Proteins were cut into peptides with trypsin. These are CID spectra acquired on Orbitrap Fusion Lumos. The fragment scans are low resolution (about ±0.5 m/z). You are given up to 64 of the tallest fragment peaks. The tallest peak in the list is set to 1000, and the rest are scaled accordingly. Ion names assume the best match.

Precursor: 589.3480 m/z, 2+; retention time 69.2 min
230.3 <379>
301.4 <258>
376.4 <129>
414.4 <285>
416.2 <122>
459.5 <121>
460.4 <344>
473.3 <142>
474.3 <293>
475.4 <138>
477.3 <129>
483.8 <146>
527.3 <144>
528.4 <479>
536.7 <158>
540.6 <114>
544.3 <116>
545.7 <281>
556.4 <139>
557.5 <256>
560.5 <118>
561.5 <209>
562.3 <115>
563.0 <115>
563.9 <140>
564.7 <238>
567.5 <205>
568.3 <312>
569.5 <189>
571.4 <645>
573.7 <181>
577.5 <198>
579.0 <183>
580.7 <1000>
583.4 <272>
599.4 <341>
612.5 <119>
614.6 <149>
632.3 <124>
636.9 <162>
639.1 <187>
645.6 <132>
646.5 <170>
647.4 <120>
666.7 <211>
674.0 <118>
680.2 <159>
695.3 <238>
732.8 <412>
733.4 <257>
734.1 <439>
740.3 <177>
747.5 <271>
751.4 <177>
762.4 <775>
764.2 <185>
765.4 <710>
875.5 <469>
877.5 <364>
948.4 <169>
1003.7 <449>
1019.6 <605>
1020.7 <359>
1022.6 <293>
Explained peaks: 416.2 = y3, 877.5 = y7, 414.4 = b2, 528.4 = b3, 599.4 = b4, 762.4 = b5, 875.5 = b6, 1003.7 = b7, 580.7 = prec-H2O 2+
Leading candidate: [+229.1629]-ALNAYLQR, probability 0.99
PTMs: a TMT 6/10/11-plex tag on the N-terminus; Formula: C50[13C]4H89N14[15N]O14; Calculated monoisotopic mass: 1176.6818 Da; Share of listed intensity explained: 26%